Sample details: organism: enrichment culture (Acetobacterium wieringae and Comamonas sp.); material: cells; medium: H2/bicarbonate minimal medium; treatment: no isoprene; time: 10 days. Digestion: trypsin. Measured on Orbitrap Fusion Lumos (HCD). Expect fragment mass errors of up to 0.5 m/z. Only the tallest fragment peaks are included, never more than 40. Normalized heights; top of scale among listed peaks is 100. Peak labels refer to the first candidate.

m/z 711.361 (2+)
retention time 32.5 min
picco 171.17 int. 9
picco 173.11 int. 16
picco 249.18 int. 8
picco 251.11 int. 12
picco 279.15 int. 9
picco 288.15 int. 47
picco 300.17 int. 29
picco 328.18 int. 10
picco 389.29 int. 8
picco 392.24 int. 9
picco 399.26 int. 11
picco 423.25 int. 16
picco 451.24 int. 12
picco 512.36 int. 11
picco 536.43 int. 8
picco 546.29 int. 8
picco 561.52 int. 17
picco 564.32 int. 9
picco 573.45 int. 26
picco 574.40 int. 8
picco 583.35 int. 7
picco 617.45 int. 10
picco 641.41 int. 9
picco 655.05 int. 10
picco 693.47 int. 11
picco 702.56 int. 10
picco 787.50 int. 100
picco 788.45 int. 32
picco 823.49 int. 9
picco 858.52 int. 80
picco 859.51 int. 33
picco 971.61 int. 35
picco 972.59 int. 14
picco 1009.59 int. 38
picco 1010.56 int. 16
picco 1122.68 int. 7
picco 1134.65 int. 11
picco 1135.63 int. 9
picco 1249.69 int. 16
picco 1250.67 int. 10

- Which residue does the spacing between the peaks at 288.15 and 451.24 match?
  Observed 163.09, residue mass 163.06, matched to tyrosine (Y).

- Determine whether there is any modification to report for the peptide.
  None to report.

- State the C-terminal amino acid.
  Lysine (K)

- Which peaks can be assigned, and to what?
  389.29 y3 | 561.52 y5 | 787.50 y7 | 858.52 y8 | 971.61 y9 | 1134.65 y10 | 1249.69 y11 | 173.11 b2 | 288.15 b3 | 451.24 b4 | 564.32 b5 | 546.29 b5-H2O | 423.25 a4 | 536.43 a5 | 702.56 precursor-H2O 2+ | 788.45 y7 13C | 859.51 y8 13C | 972.59 y9 13C | 1135.63 y10 13C | 1250.67 y11 13C

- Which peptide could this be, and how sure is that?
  {"TADYLAPETALEK": 0.99}

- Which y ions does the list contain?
  y3, y5, y7, y8, y9, y10 and y11.

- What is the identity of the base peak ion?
  m/z 787.50, ion y7, the last 7 residues (PETALEK), charge 1+.

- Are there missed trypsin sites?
  Missed sites: 0.

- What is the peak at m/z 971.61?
  Assignment for m/z 971.61: y9, i.e. the last 9 residues (LAPETALEK), charge 1+.